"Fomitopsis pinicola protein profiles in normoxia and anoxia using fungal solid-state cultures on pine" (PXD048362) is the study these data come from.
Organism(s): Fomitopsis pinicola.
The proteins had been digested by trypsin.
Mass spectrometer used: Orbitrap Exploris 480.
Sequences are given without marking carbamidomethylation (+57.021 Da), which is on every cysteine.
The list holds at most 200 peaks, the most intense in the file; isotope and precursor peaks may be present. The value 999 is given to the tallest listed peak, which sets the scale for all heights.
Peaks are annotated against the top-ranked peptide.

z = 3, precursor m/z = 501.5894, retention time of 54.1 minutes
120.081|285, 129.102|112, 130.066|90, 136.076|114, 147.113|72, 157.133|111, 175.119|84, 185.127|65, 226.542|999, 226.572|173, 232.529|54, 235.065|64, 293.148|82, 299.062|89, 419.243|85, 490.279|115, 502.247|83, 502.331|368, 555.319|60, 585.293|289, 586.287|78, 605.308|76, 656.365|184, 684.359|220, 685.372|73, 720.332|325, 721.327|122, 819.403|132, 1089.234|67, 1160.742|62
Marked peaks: 175.119 -> y1 +R, 419.243 -> y3 +ML, 490.279 -> y4 +A, 605.308 -> y5 +D, 720.332 -> y6 +D, 819.403 -> y7 +V, 585.293 -> b4, 293.148 -> b4^2, 684.359 -> b5 +V, 656.365 -> a5
Peptide: RQWNVVDDAMLR (secure)
PTMs: none
Monoisotopic mass: 1501.7460 Da
Error: +0.3 ppm
Bonds covered: 7 of 11
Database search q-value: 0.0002
Protein: 1,4-alpha-glucan-branching enzyme (FOMPIDRAFT_61895, S8F0M0)
Location: 548-559
Neutral mass: 1501.746 Da